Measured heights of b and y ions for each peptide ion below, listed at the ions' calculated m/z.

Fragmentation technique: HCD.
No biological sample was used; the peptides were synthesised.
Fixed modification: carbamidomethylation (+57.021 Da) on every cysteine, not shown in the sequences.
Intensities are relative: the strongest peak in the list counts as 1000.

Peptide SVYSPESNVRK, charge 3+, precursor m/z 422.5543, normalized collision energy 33
(147.1128 103) "y1"; (187.1077 147) "b2"; (302.1823 15) "y5^2"; (303.2139 44) "y2"; (366.7036 29) "y6^2"; (402.2823 44) "y3"; (415.2299 1000) "y7^2"; (458.7460 206) "y8^2"
(516.3253 74) "y4"; (540.2776 15) "y9^2"; (603.3573 515) "y5"; (732.3999 382) "y6"; (829.4526 412) "y7"; (916.4847 59) "y8"

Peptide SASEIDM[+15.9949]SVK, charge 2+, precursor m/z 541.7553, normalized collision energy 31
(147.1128 320) "y1"; (159.0764 690) "b2"; (246.1084 140) "b3"; (333.2133 80) "y3"; (354.6835 50) "y6^2"; (375.1510 140) "b4"; (462.7208 90) "y8^2"; (480.2487 190) "y4"
(595.2756 610) "y5"; (708.3597 1000) "y6"; (837.4022 310) "y7"; (924.4343 990) "y8"

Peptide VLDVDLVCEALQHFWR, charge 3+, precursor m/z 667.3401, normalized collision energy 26
(175.1190 20) "y1"; (213.1598 170) "b2"; (328.1867 170) "b3"; (361.1983 30) "y2"; (427.2551 20) "b4"; (508.2667 40) "y3"; (542.2820 40) "b5"; (623.7929 100) "y9^2"
(645.3256 60) "y4"; (655.3661 10) "b6"; (673.3271 100) "y10^2"; (729.8692 90) "y11^2"; (773.3842 40) "y5"; (787.3826 330) "y12^2"; (836.9169 210) "y13^2"; (886.4683 40) "y6"
(894.4303 1000) "y14^2"; (950.9724 170) "y15^2"; (957.5054 40) "y7"; (1086.5480 30) "y8"; (1246.5786 100) "y9"; (1345.6470 20) "y10"

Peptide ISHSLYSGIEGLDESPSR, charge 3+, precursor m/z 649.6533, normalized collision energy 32
(175.1190 240) "y1"; (180.1055 30) "y3^2"; (201.1234 160) "b2"; (262.1510 40) "y2"; (359.2037 280) "y3"; (423.2112 60) "b8^2"; (425.2143 110) "b4"; (446.2358 500) "y4"
(538.2984 150) "b5"; (572.7853 50) "b11^2"; (575.2784 550) "y5"; (690.3053 1000) "y6"; (701.3617 180) "b6"; (788.3937 80) "b7"; (803.3893 200) "y7"; (843.4045 50) "b16^2"
(845.4152 530) "b8"; (860.4108 720) "y8"; (958.4993 240) "b9"; (989.4534 470) "y9"; (1087.5419 120) "b10"; (1144.5634 150) "b11"

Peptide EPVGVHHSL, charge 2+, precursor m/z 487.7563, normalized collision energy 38
(110.0706 840) "Imm-H"; (132.1019 140) "y1"; (219.1339 220) "y2"; (227.1026 50) "b2"; (247.1295 260) "y4^2"; (296.6637 20) "y5^2"; (325.1745 100) "y6^2"; (326.1711 10) "b3"
(356.1928 1000) "y3"; (374.7086 40) "y7^2"; (383.1925 10) "b4"; (422.2090 50) "b8^2"; (423.2350 40) "y8^2"; (493.2518 460) "y4"; (592.3202 70) "y5"; (619.3198 10) "b6"
(649.3416 510) "y6"; (748.4100 250) "y7"; (843.4108 60) "b8"; (845.4628 20) "y8"

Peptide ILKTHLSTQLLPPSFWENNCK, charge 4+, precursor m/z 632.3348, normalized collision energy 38
(147.1128 475) "y1"; (227.1754 424) "b2"; (307.1435 644) "y2"; (421.1864 508) "y3"; (425.6793 68) "y6^2"; (511.8033 848) "b9^2"; (535.2293 796) "y4"; (568.3453 424) "b10^2"
(591.2559 102) "y9^2"; (593.3770 220) "b5"; (639.7822 407) "y10^2"; (664.2719 1000) "y5"; (706.4610 153) "b6"; (850.3512 695) "y6"; (997.4196 237) "y7"; (1022.5993 576) "b9"
(1084.4517 203) "y8"; (1135.6833 458) "b10"; (1181.5044 271) "y9"; (1248.7675 458) "b11"; (1278.5571 85) "y10"

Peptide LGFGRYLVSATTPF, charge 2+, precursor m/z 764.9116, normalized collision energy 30
(171.1128 30) "b2"; (263.1390 30) "y2"; (318.1812 10) "b3"; (364.1867 1000) "y3"; (404.2292 10) "b7^2"; (453.7634 20) "b8^2"; (465.2344 120) "y4"; (497.2794 30) "b9^2"
(531.3038 30) "b5"; (532.7980 20) "b10^2"; (583.3218 40) "b11^2"; (694.3671 20) "b6"; (807.4512 70) "b7"; (906.5196 200) "b8"; (993.5516 60) "b9"; (1064.5887 150) "b10"
(1165.6365 700) "b11"

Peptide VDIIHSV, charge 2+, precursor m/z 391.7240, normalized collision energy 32
(118.0863 30) "y1"; (205.1183 70) "y2"; (215.1026 230) "b2"; (328.1867 10) "b3"; (342.1772 1000) "y3"; (455.2613 170) "y4"; (568.3453 130) "y5"; (665.3617 120) "b6"
(683.3723 290) "y6"